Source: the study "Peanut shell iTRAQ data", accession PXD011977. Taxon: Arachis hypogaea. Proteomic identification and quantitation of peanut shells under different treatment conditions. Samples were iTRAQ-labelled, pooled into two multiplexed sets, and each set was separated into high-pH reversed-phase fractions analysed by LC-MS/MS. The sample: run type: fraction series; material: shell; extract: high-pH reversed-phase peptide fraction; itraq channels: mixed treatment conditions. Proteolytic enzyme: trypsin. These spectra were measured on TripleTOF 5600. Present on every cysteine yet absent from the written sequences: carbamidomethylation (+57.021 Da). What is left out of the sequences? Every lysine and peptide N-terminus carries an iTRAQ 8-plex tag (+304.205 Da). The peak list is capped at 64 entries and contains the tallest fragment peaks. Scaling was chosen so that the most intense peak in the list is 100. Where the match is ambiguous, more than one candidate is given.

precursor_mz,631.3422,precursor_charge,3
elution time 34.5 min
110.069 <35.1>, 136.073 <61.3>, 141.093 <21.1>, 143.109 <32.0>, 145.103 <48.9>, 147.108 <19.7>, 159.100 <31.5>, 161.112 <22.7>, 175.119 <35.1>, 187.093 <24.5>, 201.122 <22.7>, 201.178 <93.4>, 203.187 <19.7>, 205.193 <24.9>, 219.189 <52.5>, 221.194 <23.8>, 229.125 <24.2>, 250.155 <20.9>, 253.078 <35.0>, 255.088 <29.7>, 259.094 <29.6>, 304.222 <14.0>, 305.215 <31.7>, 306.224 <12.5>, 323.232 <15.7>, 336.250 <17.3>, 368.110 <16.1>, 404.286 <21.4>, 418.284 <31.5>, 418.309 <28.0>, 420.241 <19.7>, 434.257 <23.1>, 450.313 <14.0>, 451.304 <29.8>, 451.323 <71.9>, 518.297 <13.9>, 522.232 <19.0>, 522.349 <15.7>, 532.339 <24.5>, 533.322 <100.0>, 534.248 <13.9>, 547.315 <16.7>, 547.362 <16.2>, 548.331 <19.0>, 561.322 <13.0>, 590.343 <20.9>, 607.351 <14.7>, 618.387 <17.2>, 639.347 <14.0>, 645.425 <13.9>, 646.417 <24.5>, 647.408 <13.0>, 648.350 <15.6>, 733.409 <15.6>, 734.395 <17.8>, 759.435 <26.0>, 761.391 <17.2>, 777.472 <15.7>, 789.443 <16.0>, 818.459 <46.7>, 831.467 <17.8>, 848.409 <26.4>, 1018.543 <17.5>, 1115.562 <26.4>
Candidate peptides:
1) LDIMPGIDTNETIR (confidence 90%)
PTMs: only the fixed ones
Molecular formula: C74[13C]7H138N21[15N]O27S
Calculated monoisotopic mass: 1891.0028 Da
Precursor mass error: +1.1 ppm
Share of listed intensity explained: 17%
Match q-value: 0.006
Residues whose order the peaks leave open: L1-D2, P5-I7, D8-N10, E11-I13
Peak annotations:
175.119: y1+
305.215: intact tag
518.297: y4+
533.322: b2+
646.417: b3+
759.435: b4-H2O+
848.409: y7+
1115.562: y10+